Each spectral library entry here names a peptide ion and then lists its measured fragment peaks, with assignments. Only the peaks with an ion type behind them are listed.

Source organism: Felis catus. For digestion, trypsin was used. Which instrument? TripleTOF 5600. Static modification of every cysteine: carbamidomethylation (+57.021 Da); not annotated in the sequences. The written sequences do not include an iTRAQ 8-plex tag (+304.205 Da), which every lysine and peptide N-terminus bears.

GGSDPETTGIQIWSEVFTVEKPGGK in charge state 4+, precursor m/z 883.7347
mz 305.214, relInt 136, id cleaved tag
mz 316.150, relInt 53, id int SEV
mz 508.335, relInt 69, id y2
mz 621.312, relInt 577, id b4
mz 662.415, relInt 999, id y4
mz 847.395, relInt 195, id b6
mz 943.536, relInt 59, id y12^2+
mz 948.459, relInt 61, id b7
mz 1036.574, relInt 63, id y13^2+
mz 1088.516, relInt 293, id b9-18
mz 1094.704, relInt 94, id y5
mz 1106.530, relInt 475, id b9
mz 1219.607, relInt 219, id b10
mz 1223.740, relInt 69, id y6
mz 1347.666, relInt 98, id b11
mz 1423.877, relInt 92, id y8
mz 1460.772, relInt 101, id b12
mz 1570.933, relInt 169, id y9
mz 1646.853, relInt 69, id b13
mz 1670.008, relInt 105, id y10
mz 2072.188, relInt 139, id y13
Estimated confidence: 99%

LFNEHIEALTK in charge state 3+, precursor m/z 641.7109
mz 110.073, relInt 999, id immonium H
mz 305.209, relInt 570, id cleaved tag
mz 418.299, relInt 582, id b1
mz 451.316, relInt 919, id y1
mz 552.365, relInt 183, id y2
mz 808.448, relInt 566, id b4
mz 945.512, relInt 319, id b5
mz 1923.102, relInt 284, id precursor
Estimated confidence: 98%

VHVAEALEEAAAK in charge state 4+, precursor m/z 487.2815
mz 102.055, relInt 143, id immonium E
mz 110.072, relInt 765, id immonium H
mz 305.211, relInt 696, id cleaved tag
mz 404.279, relInt 999, id b1
mz 451.319, relInt 776, id y1
mz 541.347, relInt 143, id b2
mz 840.489, relInt 139, id b5
mz 911.518, relInt 250, id b6
mz 1153.665, relInt 143, id b8
Estimated confidence: 98%

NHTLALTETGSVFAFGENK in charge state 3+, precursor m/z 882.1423
mz 110.073, relInt 588, id immonium H
mz 329.182, relInt 273, id b3^2+
mz 451.317, relInt 566, id y1
mz 519.296, relInt 344, id b7-18^2+
mz 556.313, relInt 488, id b2
mz 676.384, relInt 272, id y3-18
mz 706.382, relInt 548, id b11-18^2+
mz 751.434, relInt 786, id y4
mz 752.427, relInt 296, id b4-18
mz 770.446, relInt 330, id b4
mz 823.481, relInt 332, id b5-18
mz 824.468, relInt 557, id b5-17
mz 841.482, relInt 999, id b5
mz 898.485, relInt 427, id y5
mz 954.568, relInt 730, id b6
mz 969.545, relInt 330, id y6
mz 1055.603, relInt 378, id b7
mz 1166.642, relInt 390, id b8-18
mz 1184.666, relInt 320, id b8
mz 1267.680, relInt 305, id b9-18
mz 1411.727, relInt 334, id b11-18
Estimated confidence: 99%

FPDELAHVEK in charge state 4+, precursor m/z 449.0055
mz 110.073, relInt 999, id immonium H
mz 342.129, relInt 407, id int PDE
mz 424.283, relInt 208, id a1
mz 451.314, relInt 660, id y1
mz 452.283, relInt 400, id b1
mz 455.217, relInt 104, id int PDEL
mz 526.247, relInt 99, id int PDELA
mz 562.340, relInt 135, id y2-18
mz 580.358, relInt 412, id y2
mz 622.840, relInt 110, id y8^2+
mz 679.433, relInt 168, id y3
mz 816.493, relInt 232, id y4
Estimated confidence: 99%